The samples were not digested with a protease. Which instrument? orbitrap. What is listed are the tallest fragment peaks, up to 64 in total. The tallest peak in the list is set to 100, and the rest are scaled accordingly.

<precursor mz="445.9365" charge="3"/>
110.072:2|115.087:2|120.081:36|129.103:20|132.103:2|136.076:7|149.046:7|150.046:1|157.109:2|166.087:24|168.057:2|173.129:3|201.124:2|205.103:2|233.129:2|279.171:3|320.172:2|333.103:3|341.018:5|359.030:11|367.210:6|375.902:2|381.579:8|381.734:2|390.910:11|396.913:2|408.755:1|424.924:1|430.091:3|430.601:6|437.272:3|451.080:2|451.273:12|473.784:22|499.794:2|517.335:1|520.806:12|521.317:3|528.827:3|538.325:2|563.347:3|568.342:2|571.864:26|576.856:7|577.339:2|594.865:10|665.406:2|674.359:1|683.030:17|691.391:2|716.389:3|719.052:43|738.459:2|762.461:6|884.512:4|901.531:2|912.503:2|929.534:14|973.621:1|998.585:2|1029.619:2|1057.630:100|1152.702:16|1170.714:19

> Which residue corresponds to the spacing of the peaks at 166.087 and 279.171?
Peak-to-peak difference 113.084; matches leucine or isoleucine (L/I), residue mass 113.084.

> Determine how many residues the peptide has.
It contains 11 residues.

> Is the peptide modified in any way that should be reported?
Nope.

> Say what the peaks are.
166.087 is y1+ +F, 279.171 is y2+ +L, 320.172 is b2+ +RY, 367.210 is b6++, 929.534 is b8+ +PV, 1057.630 is b9+ +K, 1170.714 is b10+ +L, 716.389 is b6-NH3+, 912.503 is b8-NH3+, 520.806 is b9-NH3++, 1152.702 is b10-H2O+, 576.856 is b10-H2O++, 120.081 is immonium F, 136.076 is immonium Y

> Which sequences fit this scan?
  RYLGSRPVKLF | 0.99

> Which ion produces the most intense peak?
m/z 1057.630 = b9+; the first 9 residues (RYLGSRPVK), charge 1+.

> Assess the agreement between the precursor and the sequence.
The calculated value is m/z 445.9347, and the resulting error is +4.0 ppm.

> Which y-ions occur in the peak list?
y1 and y2.